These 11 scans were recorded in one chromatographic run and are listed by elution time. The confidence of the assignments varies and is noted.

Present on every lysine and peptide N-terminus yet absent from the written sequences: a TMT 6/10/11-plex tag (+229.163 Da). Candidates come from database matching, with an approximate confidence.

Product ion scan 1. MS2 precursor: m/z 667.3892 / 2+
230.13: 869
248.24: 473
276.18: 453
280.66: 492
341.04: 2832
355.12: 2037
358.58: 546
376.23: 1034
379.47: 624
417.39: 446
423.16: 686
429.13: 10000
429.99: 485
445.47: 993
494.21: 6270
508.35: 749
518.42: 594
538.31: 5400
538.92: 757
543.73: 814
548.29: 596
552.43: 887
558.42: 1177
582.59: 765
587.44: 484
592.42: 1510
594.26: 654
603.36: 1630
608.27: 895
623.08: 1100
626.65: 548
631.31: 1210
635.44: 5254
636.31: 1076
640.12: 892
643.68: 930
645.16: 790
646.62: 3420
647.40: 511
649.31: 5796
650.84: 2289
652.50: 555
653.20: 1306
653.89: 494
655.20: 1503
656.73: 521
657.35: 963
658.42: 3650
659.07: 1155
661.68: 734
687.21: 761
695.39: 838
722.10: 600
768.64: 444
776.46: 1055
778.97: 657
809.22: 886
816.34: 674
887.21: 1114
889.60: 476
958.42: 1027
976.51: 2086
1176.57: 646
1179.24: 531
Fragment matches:
429.13 y2-H2O
658.42 prec-H2O^2
976.51 y7
558.42 b3
887.21 b6
776.46 y5
376.23 y1
958.42 b7
445.47 y6^2 or b2
687.21 b4
816.34 b5
518.42 y3
429.99 y2-H2O 13C
889.60 y6
417.39 a2
Sequence: QSLEEAAK
Confidence in the match: 0.85
Also possible: none close

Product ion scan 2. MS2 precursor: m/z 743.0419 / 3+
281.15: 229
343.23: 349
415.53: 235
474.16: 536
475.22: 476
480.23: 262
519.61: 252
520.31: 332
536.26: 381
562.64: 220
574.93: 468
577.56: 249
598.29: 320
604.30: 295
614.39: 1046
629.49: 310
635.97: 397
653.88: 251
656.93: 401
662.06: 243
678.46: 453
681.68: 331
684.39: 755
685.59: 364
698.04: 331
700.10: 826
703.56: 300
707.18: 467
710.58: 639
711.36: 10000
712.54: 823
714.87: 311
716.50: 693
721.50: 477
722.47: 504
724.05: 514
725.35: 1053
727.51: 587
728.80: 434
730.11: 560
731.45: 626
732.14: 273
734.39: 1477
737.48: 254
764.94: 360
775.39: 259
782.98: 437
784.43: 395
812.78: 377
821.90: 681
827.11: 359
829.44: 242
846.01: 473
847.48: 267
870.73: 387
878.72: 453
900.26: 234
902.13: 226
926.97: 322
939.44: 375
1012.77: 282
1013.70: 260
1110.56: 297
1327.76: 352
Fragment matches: no ion series assigned
Sequence: no reliable match

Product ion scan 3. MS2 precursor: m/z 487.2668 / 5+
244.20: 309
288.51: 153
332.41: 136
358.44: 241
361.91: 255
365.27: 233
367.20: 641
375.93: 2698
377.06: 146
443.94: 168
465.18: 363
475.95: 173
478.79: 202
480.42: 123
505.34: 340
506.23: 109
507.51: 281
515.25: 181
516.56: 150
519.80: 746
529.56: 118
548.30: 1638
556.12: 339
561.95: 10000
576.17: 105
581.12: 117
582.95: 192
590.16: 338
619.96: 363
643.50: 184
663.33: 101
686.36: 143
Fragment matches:
561.95 y14^3
375.93 b4^2 or y1
505.34 y2
506.23 y2 13C
Sequence: DQNYPGAIAIHHPNVAEK
Confidence in the match: 0.85
Also possible: none close

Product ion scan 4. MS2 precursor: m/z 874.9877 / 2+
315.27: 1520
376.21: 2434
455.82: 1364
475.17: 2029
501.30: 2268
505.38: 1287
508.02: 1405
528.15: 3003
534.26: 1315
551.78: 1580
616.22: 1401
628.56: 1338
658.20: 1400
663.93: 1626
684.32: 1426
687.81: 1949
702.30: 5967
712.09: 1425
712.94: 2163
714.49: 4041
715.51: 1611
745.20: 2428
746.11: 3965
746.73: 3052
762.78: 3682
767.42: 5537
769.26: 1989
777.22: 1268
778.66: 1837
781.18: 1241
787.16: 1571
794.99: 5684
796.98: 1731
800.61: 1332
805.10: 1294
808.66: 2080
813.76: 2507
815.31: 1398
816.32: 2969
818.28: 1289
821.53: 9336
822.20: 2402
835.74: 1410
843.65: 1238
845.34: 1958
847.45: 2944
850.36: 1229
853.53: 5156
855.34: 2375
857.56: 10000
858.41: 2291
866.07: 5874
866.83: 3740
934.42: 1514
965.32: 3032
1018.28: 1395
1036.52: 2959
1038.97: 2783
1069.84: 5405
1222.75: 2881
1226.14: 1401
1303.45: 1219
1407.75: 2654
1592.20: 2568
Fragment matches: no ion series assigned
Sequence: no reliable match

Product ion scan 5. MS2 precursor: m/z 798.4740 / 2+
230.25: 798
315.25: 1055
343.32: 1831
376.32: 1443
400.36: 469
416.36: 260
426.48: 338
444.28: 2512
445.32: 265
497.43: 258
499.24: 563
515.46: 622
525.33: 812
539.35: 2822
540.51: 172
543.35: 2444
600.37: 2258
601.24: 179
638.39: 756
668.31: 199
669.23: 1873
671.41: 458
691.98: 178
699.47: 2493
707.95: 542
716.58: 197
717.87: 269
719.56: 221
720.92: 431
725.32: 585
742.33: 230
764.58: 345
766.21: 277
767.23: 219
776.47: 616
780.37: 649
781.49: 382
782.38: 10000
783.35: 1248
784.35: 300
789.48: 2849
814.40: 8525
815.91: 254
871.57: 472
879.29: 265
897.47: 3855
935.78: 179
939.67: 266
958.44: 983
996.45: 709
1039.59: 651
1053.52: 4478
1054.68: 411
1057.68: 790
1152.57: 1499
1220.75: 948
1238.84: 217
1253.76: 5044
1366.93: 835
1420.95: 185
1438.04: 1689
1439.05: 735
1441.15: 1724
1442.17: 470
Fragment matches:
782.38 y5
814.40 b6
1253.76 y10
1053.52 y8
897.47 y6
789.48 prec-H2O^2
539.35 y2
444.28 b2
699.47 b5
543.35 b3
600.37 b4
343.32 b1
1152.57 y9
376.32 y1
783.35 y5 13C
315.25 a1
958.44 b8
1220.75 b10
525.33 b3-H2O
1057.68 b9
638.39 y3
996.45 y7
1039.59 b9-H2O
515.46 a3
725.32 y4
871.57 b7
671.41 a5
1054.68 y8 13C
764.58 y5-H2O
445.32 b2 13C
416.36 a2
601.24 b4 13C
540.51 y2 13C
Sequence: ITVGVDGSVYK
Confidence in the match: 0.99
Also possible: none close

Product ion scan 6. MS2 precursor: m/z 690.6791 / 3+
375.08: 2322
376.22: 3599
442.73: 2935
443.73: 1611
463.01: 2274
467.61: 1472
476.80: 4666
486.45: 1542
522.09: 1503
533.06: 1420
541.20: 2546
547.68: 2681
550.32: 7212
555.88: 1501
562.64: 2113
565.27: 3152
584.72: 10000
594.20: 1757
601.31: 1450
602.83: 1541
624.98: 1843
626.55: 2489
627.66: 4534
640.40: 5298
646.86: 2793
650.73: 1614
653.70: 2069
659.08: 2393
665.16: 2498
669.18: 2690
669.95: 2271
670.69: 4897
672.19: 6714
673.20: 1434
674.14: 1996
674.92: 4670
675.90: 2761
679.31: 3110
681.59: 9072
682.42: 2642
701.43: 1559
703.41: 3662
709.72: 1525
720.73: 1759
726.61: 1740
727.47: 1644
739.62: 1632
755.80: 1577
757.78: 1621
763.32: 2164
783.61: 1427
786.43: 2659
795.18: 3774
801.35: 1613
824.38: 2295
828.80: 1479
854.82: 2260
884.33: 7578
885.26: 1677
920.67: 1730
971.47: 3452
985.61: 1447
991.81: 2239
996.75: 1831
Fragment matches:
681.59 y12^2
884.33 y8
550.32 b7^2
640.40 y6
476.80 b6^2
971.47 y9
442.73 y8^2
824.38 b5
885.26 y8 13C
486.45 y9^2
Sequence: LHTQDQFSPFSFSSGR
Confidence in the match: 0.30
Also possible: none close

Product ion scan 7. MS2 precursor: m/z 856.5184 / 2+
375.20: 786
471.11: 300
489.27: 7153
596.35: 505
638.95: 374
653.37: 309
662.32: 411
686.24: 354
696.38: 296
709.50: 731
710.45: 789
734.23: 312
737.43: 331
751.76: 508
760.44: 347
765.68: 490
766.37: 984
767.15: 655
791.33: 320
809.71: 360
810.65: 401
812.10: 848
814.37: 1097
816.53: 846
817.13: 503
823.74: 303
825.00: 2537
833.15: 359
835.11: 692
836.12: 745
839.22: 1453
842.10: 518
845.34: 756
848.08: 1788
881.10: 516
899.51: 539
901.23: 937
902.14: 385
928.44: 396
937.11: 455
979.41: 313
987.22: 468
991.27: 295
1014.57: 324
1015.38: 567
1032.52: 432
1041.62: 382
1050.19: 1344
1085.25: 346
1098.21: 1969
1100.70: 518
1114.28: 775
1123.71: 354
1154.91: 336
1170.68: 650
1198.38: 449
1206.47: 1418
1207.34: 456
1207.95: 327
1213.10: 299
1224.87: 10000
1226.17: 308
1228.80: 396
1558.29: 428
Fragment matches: no ion series assigned
Sequence: unassigned

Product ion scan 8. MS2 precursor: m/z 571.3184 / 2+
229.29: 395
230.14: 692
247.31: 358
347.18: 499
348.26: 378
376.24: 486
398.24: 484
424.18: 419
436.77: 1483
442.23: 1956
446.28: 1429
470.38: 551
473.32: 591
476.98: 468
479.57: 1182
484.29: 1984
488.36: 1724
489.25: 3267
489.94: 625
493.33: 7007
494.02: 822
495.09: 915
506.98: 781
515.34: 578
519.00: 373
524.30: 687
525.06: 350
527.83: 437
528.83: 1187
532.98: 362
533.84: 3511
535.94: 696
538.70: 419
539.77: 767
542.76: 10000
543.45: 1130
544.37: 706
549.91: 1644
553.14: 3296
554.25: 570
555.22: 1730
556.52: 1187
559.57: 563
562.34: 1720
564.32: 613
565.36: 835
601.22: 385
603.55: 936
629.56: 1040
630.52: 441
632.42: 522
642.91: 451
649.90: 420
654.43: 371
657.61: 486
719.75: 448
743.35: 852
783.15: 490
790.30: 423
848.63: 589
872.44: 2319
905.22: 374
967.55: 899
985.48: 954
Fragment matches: no ion series assigned
Sequence: unknown

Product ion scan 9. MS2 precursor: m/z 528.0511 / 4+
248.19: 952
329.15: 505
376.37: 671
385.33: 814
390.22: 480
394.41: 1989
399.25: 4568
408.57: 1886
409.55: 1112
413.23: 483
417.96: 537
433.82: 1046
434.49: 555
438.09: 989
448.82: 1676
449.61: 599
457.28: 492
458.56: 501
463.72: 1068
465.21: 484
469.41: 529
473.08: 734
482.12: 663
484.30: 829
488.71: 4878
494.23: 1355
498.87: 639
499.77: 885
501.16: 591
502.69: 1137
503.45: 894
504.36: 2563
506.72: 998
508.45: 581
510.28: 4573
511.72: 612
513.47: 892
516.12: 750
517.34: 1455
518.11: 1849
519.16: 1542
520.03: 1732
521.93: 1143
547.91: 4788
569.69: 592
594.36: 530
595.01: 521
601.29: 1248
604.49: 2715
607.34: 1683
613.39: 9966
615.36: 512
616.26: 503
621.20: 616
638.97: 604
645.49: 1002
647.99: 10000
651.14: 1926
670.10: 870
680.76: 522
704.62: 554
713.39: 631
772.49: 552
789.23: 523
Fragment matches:
647.99 y12^2
547.91 y10^2
604.49 y11^2
504.36 y4 or y9^2
601.29 y5
645.49 b5
704.62 y13^2
Sequence: TGIGSGLSLSGIVHPELSR
Confidence in the match: 0.95
Also possible: none close

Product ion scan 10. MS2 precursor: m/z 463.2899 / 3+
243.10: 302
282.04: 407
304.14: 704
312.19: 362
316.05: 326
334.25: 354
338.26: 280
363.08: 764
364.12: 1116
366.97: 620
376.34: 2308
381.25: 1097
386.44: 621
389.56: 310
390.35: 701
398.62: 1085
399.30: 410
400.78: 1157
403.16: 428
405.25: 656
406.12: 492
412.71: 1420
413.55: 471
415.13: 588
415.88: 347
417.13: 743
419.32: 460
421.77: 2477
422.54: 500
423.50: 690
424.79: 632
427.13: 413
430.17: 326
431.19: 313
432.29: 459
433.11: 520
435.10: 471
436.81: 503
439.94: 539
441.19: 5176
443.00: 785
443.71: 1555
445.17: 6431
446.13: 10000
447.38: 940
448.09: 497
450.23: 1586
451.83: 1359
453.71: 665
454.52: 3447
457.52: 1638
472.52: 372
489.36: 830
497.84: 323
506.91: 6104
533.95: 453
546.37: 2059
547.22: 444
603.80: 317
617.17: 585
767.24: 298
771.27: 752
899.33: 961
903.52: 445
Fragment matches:
506.91 b8^2
441.19 b7-H2O^2
421.77 b6^2
376.34 y1
546.37 y3
457.52 prec-H2O^3
450.23 b7^2
412.71 b6-H2O^2
899.33 b7
489.36 y2
547.22 y3 13C
Sequence: VDLDVAGLK
Confidence in the match: 0.90
Also possible: none close

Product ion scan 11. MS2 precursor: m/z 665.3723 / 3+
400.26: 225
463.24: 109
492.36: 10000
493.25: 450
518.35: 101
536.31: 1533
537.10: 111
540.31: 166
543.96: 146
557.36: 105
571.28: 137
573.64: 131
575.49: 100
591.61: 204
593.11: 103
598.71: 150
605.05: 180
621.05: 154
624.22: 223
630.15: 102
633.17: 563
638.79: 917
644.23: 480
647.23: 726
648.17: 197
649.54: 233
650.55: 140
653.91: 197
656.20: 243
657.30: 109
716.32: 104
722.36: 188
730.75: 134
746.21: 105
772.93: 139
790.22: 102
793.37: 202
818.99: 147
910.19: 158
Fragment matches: no ion series assigned
Sequence: no confident match

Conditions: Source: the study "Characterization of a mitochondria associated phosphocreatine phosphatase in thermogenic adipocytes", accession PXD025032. Taxon: Mus musculus. The protein sample was treated with trypsin for digestion. Spectra from Orbitrap Fusion Lumos, fragmentation method CID. Fragment m/z values are accurate only to about 0.5.